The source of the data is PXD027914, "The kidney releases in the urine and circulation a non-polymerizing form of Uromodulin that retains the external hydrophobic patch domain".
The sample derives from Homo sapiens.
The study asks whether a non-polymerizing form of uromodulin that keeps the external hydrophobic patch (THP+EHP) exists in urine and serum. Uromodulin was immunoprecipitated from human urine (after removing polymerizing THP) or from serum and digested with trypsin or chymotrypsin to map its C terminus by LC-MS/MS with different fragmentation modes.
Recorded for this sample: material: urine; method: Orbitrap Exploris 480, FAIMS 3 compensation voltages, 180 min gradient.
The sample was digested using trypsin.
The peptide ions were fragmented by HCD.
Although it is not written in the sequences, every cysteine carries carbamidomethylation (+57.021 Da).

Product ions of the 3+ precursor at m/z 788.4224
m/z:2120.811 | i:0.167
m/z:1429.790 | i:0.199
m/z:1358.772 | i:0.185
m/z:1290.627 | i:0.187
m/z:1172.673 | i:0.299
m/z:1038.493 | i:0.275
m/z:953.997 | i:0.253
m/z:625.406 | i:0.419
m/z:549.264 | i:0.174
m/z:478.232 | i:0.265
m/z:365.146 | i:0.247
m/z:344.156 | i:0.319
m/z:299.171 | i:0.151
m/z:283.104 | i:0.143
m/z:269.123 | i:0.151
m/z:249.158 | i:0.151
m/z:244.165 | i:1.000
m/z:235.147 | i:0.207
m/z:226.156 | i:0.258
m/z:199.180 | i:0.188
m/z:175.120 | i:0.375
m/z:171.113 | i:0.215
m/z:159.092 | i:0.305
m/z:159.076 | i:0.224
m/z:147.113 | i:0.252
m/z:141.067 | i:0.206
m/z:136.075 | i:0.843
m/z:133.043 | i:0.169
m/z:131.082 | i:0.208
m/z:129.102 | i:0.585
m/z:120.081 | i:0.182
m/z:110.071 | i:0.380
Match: ASQGISNYLAWYQQKPGKVPK
Probability: 90%
Mods: none; Chemical formula: C109H167N29O30; Calculated monoisotopic mass: 2362.2434 Da; Precursor error: +0.8 ppm; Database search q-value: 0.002; Species: Homo sapiens; Precursor neutral mass: 2362.245 Da
Explained peaks: y1-H2O at 129.10, a2 at 131.08, immonium Y at 136.08, b2-H2O at 141.07, y1 at 147.11, b2 at 159.08, immonium W at 159.09, int GI at 171.11, y2-H2O at 226.16, y2 at 244.17, b3-H2O at 269.12, int QGI at 299.17, b4 at 344.16, int SNY at 365.15, int ISNY at 478.23, y6 at 625.41, y16 2+ at 954.00, y10 at 1172.67, y11 at 1358.77, y12 at 1429.79